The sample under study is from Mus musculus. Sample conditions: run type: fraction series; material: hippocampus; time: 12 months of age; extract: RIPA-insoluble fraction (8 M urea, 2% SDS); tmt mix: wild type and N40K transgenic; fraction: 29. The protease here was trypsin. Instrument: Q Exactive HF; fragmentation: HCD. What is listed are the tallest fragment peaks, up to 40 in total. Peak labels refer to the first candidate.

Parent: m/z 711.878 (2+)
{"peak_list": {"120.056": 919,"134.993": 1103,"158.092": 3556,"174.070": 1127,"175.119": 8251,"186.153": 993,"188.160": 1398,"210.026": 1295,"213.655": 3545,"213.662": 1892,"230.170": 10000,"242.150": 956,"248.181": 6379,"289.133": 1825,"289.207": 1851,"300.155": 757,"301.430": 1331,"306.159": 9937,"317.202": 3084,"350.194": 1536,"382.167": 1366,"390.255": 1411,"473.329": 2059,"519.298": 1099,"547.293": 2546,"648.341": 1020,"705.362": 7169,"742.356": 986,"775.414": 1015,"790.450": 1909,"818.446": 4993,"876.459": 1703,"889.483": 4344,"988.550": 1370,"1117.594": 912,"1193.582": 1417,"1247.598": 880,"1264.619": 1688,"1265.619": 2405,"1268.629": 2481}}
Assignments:
* 230.17 = tag ion
* 306.16 = y2
* 175.12 = y1
* 705.36 = b5
* 818.45 = b6
* 889.48 = b7
* 158.09 = y1-NH3
* 317.20 = b1
* 547.29 = b3
* 790.45 = a6
* 289.21 = a1
* 289.13 = y2-NH3
* 876.46 = y8
* 390.26 = a2
* 988.55 = b8
* 519.30 = a3
* 648.34 = b4
* 775.41 = y7
* 242.15 = int. GLA
* 1117.59 = b9
* 300.16 = int. AVE
Peptide call: (+229.16)-STETGLAVEMR, probable; else (+229.16)-STETGIAVEMR, outside chance
The I/L forms fit the peaks equally well.
PTMs: a TMT 6/10/11-plex tag on the N-terminus; Molecular formula: C56[13C]4H104N15[15N]O21S; Matched intensity: 67%; Order not fixed by the main ion series: T2-E3